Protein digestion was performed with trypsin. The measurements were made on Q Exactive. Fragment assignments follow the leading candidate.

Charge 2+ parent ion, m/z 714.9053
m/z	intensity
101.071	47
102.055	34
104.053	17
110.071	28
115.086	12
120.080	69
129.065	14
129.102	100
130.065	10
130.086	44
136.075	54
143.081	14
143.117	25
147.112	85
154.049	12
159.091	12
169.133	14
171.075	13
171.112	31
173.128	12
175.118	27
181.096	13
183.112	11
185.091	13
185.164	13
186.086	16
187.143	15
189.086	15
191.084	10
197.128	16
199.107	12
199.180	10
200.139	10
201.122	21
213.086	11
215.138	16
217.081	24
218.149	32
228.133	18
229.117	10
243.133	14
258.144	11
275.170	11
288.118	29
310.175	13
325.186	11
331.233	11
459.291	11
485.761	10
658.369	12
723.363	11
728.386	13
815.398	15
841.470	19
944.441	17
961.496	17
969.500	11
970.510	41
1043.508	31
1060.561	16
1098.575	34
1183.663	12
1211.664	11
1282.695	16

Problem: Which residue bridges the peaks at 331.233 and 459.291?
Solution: The residue mass of glutamine (Q) is 128.059, which matches the gap of 128.058.

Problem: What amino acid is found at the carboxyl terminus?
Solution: Lysine, K.

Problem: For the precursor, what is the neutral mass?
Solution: The neutral mass is 1427.796 Da, from (m/z − 1.00728) × 2.

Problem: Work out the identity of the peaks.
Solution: y1 +K = 147.11, y2 +A = 218.15, y3 +L = 331.23, y4 +Q = 459.29, b6 = 728.39, b7 +L = 841.47, b8 +E = 970.51, b8²⁺ = 485.76, b9 +Q = 1098.58, b10 +L = 1211.66, b11 +A = 1282.70, y1-H2O = 129.10, y1-NH3 = 130.09, y2-H2O = 200.14, y2-NH3 = 201.12, a10 = 1183.66, immonium Q = 101.07, immonium E = 102.06

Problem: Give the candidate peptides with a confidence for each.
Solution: VRLEETLEQLAK [98%]

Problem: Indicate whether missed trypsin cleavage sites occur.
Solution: Number missed: 1, directly after R2.